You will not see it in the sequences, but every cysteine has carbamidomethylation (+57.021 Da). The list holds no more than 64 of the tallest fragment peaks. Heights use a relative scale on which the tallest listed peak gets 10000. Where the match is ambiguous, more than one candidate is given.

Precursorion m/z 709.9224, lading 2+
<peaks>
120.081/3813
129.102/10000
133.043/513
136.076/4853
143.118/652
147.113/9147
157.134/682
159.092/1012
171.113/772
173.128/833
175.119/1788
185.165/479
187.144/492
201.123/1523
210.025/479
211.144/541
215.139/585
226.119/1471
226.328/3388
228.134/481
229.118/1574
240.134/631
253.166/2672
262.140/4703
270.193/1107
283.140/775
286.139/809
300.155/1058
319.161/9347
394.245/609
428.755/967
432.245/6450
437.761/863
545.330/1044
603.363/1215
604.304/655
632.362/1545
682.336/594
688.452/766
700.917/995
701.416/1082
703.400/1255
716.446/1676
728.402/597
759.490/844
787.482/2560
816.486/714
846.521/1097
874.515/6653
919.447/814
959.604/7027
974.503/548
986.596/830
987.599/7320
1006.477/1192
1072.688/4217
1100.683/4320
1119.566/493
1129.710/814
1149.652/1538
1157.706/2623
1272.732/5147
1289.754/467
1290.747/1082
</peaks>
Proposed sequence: LRYGLLASILGDK, 99%
Modifications: none; Molecular formula: C65H111N17O18; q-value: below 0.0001; Neutral mass: 1417.830 Da; Order not shown by the fragments: L1-R2, G4-L5
Ions assigned:
y1-H2O: 129.102
y3: 319.161
y1: 147.113
b9: 987.599
a9: 959.604
b8: 874.515
y4: 432.245
b12: 1272.732
imm. Y: 136.076
y2: 262.140
b10: 1100.683
a10: 1072.688
b2-NH3: 253.166
b11: 1157.706
b7: 787.482
b6: 716.446
y6: 632.362
y11: 1149.652
internal-SI: 201.123
y7: 703.400
b5: 603.363
b2: 270.193
a8: 846.521
precursor-NH3^2: 701.416
y5: 545.330
precursor-H2O^2: 700.917
b8-H2O^2: 428.755
b8^2: 437.761
a7: 759.490
internal-SI-CO: 173.128
y10: 986.596
a11: 1129.710
internal-LGD: 286.139
internal-GL: 171.113
a6: 688.452
y8: 816.486
internal-GL-CO: 143.118
b7^2: 394.245

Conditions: Source species: Rattus norvegicus. Experimental condition: strain: Brown Norway; material: visual cortex; treatment: orchiectomy. Digestion was done with trypsin. Instrument for these spectra: Orbitrap Exploris 480.